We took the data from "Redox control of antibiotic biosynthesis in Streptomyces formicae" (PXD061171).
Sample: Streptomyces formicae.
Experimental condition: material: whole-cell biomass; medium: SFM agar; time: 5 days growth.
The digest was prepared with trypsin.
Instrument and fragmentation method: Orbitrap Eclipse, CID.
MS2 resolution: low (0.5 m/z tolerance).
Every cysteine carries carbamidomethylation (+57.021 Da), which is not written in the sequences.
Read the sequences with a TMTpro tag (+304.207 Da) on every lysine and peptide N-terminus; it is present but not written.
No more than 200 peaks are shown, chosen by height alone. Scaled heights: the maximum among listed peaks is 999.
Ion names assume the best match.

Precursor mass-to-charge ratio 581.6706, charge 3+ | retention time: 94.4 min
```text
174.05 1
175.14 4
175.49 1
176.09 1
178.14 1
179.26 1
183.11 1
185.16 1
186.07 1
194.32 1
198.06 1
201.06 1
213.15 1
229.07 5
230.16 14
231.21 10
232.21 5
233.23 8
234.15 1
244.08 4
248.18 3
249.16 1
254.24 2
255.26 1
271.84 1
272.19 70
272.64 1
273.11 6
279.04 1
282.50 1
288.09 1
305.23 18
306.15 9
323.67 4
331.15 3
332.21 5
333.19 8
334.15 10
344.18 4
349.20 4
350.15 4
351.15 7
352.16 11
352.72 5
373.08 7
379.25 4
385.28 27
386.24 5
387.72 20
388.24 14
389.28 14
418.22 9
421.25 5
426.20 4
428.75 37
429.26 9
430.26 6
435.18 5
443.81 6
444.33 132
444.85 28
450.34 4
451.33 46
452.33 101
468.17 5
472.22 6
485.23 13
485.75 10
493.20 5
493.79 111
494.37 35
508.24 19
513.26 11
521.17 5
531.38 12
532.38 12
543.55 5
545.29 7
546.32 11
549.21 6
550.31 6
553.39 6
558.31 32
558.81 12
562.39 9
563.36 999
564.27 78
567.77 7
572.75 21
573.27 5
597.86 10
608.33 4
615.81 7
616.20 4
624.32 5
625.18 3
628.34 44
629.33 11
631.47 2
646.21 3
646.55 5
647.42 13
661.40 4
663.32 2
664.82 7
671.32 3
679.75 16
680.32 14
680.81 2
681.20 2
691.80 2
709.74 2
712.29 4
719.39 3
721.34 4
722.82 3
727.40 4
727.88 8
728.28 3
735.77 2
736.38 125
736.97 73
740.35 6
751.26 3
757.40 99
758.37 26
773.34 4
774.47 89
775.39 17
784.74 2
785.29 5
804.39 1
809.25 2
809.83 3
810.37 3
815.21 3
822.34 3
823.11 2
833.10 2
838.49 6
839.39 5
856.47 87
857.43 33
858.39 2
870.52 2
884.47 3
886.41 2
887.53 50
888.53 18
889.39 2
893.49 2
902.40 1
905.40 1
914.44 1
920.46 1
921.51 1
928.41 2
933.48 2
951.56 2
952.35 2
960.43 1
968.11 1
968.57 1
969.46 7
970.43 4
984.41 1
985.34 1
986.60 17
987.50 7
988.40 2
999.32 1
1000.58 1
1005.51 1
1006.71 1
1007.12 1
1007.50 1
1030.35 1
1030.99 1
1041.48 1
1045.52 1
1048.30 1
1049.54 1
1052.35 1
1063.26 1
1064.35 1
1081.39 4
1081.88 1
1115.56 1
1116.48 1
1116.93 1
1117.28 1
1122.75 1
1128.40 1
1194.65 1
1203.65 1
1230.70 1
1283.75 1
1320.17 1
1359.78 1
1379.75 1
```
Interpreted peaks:
y2: 272.19
y3: 385.28
y3 isotope: 386.24
b4 2+: 387.72
y7 2+: 428.75
b5 2+: 444.33
b6 2+: 493.79
b7 2+: 558.31
y5: 628.34
y5 isotope: 629.33
b10 2+: 736.38
y6: 757.40
y6 isotope: 758.37
b4: 774.47
b4 isotope: 775.39
y7: 856.47
y7 isotope: 857.43
b5: 887.53
b5 isotope: 888.53
Assignment: LLDQIVEDQLPR
Probability correct: 99%
PTMs: only the fixed ones
Monoisotopic mass: 1741.9899 Da
Explained intensity: 33%
Bond coverage: 6 of 11
Protein match: Lysophospholipase L1-related esterase (KY5_7147, A0A291QL41)
Position in protein: 72-83
Taxon: Streptomyces formicae